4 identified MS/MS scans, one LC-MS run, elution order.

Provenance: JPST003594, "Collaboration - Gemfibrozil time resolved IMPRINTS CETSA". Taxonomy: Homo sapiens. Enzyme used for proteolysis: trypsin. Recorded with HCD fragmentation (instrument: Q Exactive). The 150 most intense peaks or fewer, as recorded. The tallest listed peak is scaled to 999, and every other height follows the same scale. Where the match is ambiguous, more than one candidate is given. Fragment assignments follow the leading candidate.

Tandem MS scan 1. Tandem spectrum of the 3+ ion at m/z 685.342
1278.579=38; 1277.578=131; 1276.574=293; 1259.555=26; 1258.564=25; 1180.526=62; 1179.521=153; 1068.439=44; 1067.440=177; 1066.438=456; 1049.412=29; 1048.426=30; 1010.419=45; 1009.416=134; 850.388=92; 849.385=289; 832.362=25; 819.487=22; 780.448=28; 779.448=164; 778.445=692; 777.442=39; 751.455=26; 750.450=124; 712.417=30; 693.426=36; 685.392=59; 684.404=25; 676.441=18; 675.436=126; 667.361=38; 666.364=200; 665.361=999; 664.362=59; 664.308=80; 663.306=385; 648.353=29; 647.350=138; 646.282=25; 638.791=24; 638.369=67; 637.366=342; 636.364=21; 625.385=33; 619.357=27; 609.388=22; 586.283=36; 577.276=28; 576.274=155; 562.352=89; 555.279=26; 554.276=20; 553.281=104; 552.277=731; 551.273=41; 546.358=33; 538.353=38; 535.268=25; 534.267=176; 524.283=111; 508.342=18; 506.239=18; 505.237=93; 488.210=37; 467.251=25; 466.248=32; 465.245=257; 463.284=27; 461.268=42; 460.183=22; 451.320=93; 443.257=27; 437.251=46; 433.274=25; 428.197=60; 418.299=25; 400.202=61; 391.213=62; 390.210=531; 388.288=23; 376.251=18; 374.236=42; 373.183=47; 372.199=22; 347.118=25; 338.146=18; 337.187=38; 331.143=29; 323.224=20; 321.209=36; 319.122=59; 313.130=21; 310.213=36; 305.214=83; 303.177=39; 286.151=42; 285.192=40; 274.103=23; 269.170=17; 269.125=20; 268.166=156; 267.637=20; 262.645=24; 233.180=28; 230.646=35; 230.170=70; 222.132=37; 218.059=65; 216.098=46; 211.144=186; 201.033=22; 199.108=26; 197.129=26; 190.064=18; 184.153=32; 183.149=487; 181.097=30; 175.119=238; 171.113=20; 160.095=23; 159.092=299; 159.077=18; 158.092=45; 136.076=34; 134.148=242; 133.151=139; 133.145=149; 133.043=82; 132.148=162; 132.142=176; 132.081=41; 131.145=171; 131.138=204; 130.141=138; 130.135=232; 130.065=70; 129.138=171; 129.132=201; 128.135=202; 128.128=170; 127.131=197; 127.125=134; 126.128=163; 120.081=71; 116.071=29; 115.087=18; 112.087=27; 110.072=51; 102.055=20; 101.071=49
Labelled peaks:
y1 +R: 175.119
y2 +Q: 303.177
y3 +S: 390.210
y4 +D: 505.237
y5 +A: 576.274
y6 +S: 663.306
y7 +W: 849.385
y8 +C(+57.02): 1009.416
y9 +G: 1066.438
y10 +L: 1179.521
y11 +P: 1276.574
y11++: 638.791
b1 +(+304.21)-C(+57.02): 465.245
b2 +S: 552.277
b3 +L: 665.361
b4 +L: 778.445
y1-NH3: 158.092
y2-NH3: 286.151
y3-H2O: 372.199
y3-NH3: 373.183
y4-NH3: 488.210
y6-NH3: 646.282
y7-NH3: 832.362
y9-H2O: 1048.426
y9-NH3: 1049.412
y11-H2O: 1258.564
y11-NH3: 1259.555
b2-H2O: 534.267
b3-H2O: 647.350
a1: 437.251
a2: 524.283
a3: 637.366
a4: 750.450
SA internal: 159.077
LG internal: 171.113
LP-CO internal: 183.149
GC(+57.02)-CO internal: 190.064
LP internal: 211.144
SQ internal: 216.098
GC(+57.02) internal: 218.059
PLG internal: 268.166
SAD internal: 274.103
C(+57.02)W-CO internal: 319.122
LGC(+57.02) internal: 331.143
C(+57.02)W internal: 347.118
PLGC(+57.02) internal: 428.197
WSAD internal: 460.183
imm(Q): 101.071
imm(R-NH3): 112.087
imm(C(cam)): 133.043
imm(W): 159.092
whole tag: 305.214
tag reporter: 126.128
tag reporter: 127.125
tag reporter: 127.131
tag reporter: 128.128
tag reporter: 128.135
tag reporter: 129.132
tag reporter: 129.138
tag reporter: 130.135
tag reporter: 130.141
tag reporter: 131.138
tag reporter: 131.145
tag reporter: 132.142
tag reporter: 132.148
tag reporter: 133.145
tag reporter: 133.151
tag reporter: 134.148
imm(W) iso1: 160.095
LP-CO internal iso1: 184.153
PLG internal iso1: 269.170
y3 iso1: 391.213
b1 iso1: 466.248
y4 iso1: 506.239
b2-H2O iso1: 535.268
b2 iso1: 553.281
y5 iso1: 577.276
a3 iso1: 638.369
b3-H2O iso1: 648.353
y6 iso1: 664.308
b3 iso1: 666.364
b3 iso2: 667.361
a4 iso1: 751.455
b4 iso1: 779.448
b4 iso2: 780.448
y7 iso1: 850.388
y8 iso1: 1010.419
y9 iso1: 1067.440
y9 iso2: 1068.439
y10 iso1: 1180.526
y11 iso1: 1277.578
y11 iso2: 1278.579
Rank 1: (+304.21)-C(+57.02)SLLPLGC(+57.02)WSADSQR
ID confidence: near certain, 99%
Competing matches: nothing close
Molecular formula: C81[13C]7H141N23[15N]2O27S2 | Bond coverage: 14 of 14 | Protein match: Acylamino-acid-releasing enzyme (APEH, P13798)

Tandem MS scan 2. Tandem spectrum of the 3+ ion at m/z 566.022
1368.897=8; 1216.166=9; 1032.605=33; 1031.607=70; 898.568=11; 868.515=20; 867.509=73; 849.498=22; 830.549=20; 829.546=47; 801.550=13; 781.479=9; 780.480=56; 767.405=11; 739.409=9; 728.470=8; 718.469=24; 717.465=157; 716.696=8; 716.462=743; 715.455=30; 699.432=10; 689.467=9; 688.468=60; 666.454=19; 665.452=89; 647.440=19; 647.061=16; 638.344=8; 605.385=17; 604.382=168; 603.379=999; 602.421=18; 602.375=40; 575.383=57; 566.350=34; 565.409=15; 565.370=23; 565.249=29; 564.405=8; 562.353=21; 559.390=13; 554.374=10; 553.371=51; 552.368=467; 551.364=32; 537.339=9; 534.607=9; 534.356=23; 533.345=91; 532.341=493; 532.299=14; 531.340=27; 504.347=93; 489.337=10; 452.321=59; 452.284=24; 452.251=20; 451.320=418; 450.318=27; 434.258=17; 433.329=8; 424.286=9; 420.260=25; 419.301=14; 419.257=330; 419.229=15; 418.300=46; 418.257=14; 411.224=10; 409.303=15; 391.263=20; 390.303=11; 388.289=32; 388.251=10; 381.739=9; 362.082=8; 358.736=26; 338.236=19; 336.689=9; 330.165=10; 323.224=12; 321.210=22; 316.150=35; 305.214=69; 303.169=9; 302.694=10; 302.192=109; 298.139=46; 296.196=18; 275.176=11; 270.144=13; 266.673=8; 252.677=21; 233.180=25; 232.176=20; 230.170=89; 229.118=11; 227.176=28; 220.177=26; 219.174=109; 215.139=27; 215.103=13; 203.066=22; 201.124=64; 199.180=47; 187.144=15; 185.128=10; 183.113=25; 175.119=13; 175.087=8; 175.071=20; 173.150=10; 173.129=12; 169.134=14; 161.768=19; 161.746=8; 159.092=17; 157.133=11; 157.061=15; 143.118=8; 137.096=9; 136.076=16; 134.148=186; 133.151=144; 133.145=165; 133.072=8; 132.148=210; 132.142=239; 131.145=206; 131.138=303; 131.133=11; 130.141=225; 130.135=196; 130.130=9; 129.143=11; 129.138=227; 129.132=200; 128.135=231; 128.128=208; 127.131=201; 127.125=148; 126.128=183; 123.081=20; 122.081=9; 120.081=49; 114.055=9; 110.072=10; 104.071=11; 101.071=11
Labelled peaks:
y1 +K(+304.21): 451.320
y2 +T: 552.368
y3 +L: 665.452
y4 +D: 780.480
y5 +S: 867.509
y5++: 434.258
b1 +(+304.21)-N: 419.257
b2 +I: 532.341
b3 +A: 603.379
b4 +L: 716.462
b5 +L: 829.546
b7 +SD: 1031.607
y2-H2O: 534.356
y3-H2O: 647.440
y4-H2O++: 381.739
y5-H2O: 849.498
b4-NH3: 699.432
b6-H2O: 898.568
a1: 391.263
a2: 504.347
a3: 575.383
a4: 688.468
a5: 801.550
IA-CO internal: 157.133
LS-CO internal: 173.129
SD-CO internal: 175.071
LS-H2O internal: 183.113
IA internal: 185.128
LT-CO internal: 187.144
LL-CO internal: 199.180
LS internal: 201.124
SD internal: 203.066
LT internal: 215.139
LL internal: 227.176
DL internal: 229.118
LSD-H2O internal: 298.139
LSD internal: 316.150
DLT internal: 330.165
whole tag: 305.214
tag reporter: 126.128
tag reporter: 127.125
tag reporter: 127.131
tag reporter: 128.128
tag reporter: 128.135
tag reporter: 129.132
tag reporter: 129.138
tag reporter: 129.143
tag reporter: 130.130
tag reporter: 130.135
tag reporter: 130.141
tag reporter: 131.133
tag reporter: 131.138
tag reporter: 131.145
tag reporter: 132.142
tag reporter: 132.148
tag reporter: 133.145
tag reporter: 133.151
tag reporter: 134.148
b1 iso1: 420.260
y1 iso1: 452.321
b2 iso1: 533.345
y2 iso1: 553.371
y2 iso2: 554.374
b3 iso1: 604.382
b3 iso2: 605.385
y3 iso1: 666.454
a4 iso1: 689.467
b4 iso1: 717.465
b4 iso2: 718.469
y4 iso1: 781.479
b5 iso1: 830.549
y5 iso1: 868.515
b7 iso1: 1032.605
Rank 1: (+304.21)-NIALLSDLTK(+304.21)
ID confidence: near certain, 99%
Competing matches: nothing close
Molecular formula: C64[13C]14H136N14[15N]4O22 | Bond coverage: 9 of 9 | Protein match: Thioredoxin-dependent peroxide reductase, mitochondrial (PRDX3, P30048)

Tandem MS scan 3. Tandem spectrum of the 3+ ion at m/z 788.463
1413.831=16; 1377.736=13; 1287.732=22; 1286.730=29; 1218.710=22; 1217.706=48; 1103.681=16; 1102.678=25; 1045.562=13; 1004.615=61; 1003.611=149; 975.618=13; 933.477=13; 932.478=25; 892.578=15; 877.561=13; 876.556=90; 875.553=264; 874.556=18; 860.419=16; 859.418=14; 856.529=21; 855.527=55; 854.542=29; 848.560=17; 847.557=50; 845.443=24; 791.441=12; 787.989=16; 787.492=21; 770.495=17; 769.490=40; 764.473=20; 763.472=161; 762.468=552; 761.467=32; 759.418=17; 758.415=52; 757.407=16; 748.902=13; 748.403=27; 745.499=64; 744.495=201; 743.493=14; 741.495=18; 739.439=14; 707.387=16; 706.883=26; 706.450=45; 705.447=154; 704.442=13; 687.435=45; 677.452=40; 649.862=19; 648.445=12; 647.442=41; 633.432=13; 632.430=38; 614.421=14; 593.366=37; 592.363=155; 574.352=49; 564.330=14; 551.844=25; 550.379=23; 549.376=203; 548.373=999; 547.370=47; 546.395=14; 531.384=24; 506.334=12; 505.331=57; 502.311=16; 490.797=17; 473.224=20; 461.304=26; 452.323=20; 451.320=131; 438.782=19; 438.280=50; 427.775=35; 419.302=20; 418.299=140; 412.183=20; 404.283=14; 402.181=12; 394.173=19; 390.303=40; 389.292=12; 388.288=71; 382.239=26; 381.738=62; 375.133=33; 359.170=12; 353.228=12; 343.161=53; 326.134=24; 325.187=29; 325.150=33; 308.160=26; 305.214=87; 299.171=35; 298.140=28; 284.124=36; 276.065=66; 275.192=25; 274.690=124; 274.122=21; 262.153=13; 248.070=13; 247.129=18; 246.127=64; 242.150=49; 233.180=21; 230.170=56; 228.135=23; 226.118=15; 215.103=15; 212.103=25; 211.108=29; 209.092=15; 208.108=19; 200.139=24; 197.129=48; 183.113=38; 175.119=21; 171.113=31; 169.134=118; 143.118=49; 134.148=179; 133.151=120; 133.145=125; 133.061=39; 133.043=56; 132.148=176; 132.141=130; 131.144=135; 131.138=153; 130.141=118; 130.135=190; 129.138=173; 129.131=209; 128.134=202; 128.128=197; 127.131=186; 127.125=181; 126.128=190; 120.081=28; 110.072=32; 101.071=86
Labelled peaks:
y1 +K(+304.21): 451.320
y2 +P: 548.373
y2++: 274.690
y3 +V: 647.442
y4 +P: 744.495
b1 +(+304.21)-L: 418.299
b2 +S: 505.331
b3 +S: 592.363
b4 +I: 705.447
b5 +G: 762.468
b6 +I: 875.553
b7 +Q: 1003.611
b8 +V: 1102.678
b9 +D: 1217.706
b10 +C(+57.02): 1377.736
y5-NH3: 855.527
b3-H2O: 574.352
b4-H2O: 687.435
a1: 390.303
a4: 677.452
a6: 847.557
a7: 975.618
IG-CO internal: 143.118
PV-CO internal: 169.134
IG internal: 171.113
PV internal: 197.129
QV-CO internal: 200.139
VD internal: 215.103
QP internal: 226.118
QV internal: 228.135
IQ internal: 242.150
C(+57.02)I-CO internal: 246.127
DC(+57.02)-CO internal: 248.070
C(+57.02)I internal: 274.122
DC(+57.02) internal: 276.065
GIQ internal: 299.171
QPV internal: 325.187
QVD internal: 343.161
VDC(+57.02) internal: 375.133
C(+57.02)IQ internal: 402.181
imm(Q): 101.071
imm(C(cam)): 133.043
whole tag: 305.214
tag reporter: 126.128
tag reporter: 127.125
tag reporter: 127.131
tag reporter: 128.128
tag reporter: 128.134
tag reporter: 129.131
tag reporter: 129.138
tag reporter: 130.135
tag reporter: 130.141
tag reporter: 131.138
tag reporter: 131.144
tag reporter: 132.141
tag reporter: 132.148
tag reporter: 133.145
tag reporter: 133.151
tag reporter: 134.148
C(+57.02)I-CO internal iso1: 247.129
y2++ iso1: 275.192
b1 iso1: 419.302
y1 iso1: 452.323
b2 iso1: 506.334
y2 iso1: 549.376
y2 iso2: 550.379
b3 iso1: 593.366
y3 iso1: 648.445
b4 iso1: 706.450
y4 iso1: 745.499
b5 iso1: 763.472
b5 iso2: 764.473
a6 iso1: 848.560
y5-NH3 iso1: 856.529
b6 iso1: 876.556
b6 iso2: 877.561
b7 iso1: 1004.615
b8 iso1: 1103.681
b9 iso1: 1218.710
Rank 1: (+304.21)-LSSIGIQVDC(+57.02)IQPVPK(+304.21) selected as M+1
ID confidence: near certain, 99%
Competing matches: nothing close
Molecular formula: C93[13C]14H182N22[15N]4O30S | Bond coverage: 14 of 15 | Protein match: Disks large-associated protein 4 (DLGAP4, Q9Y2H0)

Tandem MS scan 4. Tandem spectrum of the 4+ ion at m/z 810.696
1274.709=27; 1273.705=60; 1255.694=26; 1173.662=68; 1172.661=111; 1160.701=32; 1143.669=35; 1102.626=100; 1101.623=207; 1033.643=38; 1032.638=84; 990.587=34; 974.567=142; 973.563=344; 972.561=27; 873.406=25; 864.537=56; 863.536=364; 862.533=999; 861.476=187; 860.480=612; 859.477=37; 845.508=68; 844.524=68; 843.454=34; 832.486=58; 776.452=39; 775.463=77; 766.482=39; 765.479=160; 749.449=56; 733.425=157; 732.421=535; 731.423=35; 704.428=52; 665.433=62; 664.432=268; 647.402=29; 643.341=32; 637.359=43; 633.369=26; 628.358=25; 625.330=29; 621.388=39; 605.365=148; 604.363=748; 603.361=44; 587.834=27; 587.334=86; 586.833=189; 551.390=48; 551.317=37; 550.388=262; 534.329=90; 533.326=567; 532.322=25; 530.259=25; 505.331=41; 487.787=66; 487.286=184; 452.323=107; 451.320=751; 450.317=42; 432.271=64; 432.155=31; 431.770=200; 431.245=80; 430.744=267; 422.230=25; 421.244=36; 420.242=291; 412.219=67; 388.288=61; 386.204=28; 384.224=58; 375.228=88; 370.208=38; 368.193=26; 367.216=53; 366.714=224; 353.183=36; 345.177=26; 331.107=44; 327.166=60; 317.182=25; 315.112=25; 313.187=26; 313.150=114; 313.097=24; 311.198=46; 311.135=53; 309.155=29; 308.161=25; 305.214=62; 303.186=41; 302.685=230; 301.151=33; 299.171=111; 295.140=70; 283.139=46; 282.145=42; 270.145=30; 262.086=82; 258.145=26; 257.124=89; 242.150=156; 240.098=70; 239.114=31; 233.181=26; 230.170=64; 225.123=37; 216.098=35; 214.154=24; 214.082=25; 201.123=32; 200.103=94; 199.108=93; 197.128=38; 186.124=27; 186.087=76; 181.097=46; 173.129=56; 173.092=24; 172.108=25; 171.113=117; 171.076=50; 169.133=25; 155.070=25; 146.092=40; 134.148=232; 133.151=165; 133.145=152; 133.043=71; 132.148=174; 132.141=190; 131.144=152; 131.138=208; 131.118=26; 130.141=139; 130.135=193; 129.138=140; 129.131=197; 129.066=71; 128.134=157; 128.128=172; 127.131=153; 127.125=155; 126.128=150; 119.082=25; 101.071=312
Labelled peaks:
y1 +K(+304.21): 451.320
y2 +V: 550.388
y3 +N: 664.432
y4 +T: 765.479
y5 +P: 862.533
y5++: 431.770
y7 +GL: 1032.638
y8 +Q: 1160.701
b1 +(+304.21)-D: 420.242
b2 +I: 533.326
b3 +A: 604.363
b4 +Q: 732.421
b5 +Q: 860.480
b6 +L: 973.563
b7 +Q: 1101.623
b8 +A: 1172.661
b9 +T: 1273.705
y3-NH3: 647.402
y5-H2O: 844.524
y5-NH3: 845.508
y8-NH3: 1143.669
b5-NH3: 843.454
b9-H2O: 1255.694
a2: 505.331
a4: 704.428
a5: 832.486
LG internal: 171.113
AQ-CO internal: 172.108
AT internal: 173.092
SL-CO internal: 173.129
PT-H2O internal: 181.097
QG internal: 186.087
PT internal: 199.108
AQ internal: 200.103
SL internal: 201.123
QL-CO internal: 214.154
TN internal: 216.098
QL internal: 242.150
QQ internal: 257.124
SLG internal: 258.145
TC(+57.02) internal: 262.086
QAT-H2O internal: 283.139
PTN-H2O internal: 295.140
IQG internal: 299.171
QAT internal: 301.151
PTN internal: 313.150
IAQ internal: 313.187
SLGS internal: 345.177
QQL internal: 370.208
SIQG internal: 386.204
PTNV internal: 412.219
imm(Q): 101.071
imm(C(cam)): 133.043
whole tag: 305.214
tag reporter: 126.128
tag reporter: 127.125
tag reporter: 127.131
tag reporter: 128.128
tag reporter: 128.134
tag reporter: 129.131
tag reporter: 129.138
tag reporter: 130.135
tag reporter: 130.141
tag reporter: 131.138
tag reporter: 131.144
tag reporter: 132.141
tag reporter: 132.148
tag reporter: 133.145
tag reporter: 133.151
tag reporter: 134.148
b1 iso1: 421.244
y5++ iso1: 432.271
y1 iso1: 452.323
b2 iso1: 534.329
y2 iso1: 551.390
b3 iso1: 605.365
y3 iso1: 665.433
b4 iso1: 733.425
y4 iso1: 766.482
b5 iso1: 861.476
y5 iso1: 863.536
y5 iso2: 864.537
b6 iso1: 974.567
y7 iso1: 1033.643
b7 iso1: 1102.626
b8 iso1: 1173.662
b9 iso1: 1274.709
Rank 1: (+304.21)-DIAQQLQATC(+57.02)TSLGSSIQGLPTNVK(+304.21) selected as M+1
ID confidence: near certain, 99%
Competing matches: nothing close
Molecular formula: C126[13C]14H238N34[15N]4O46S | Bond coverage: 16 of 24 | Protein match: Perilipin-3 (PLIN3, O60664)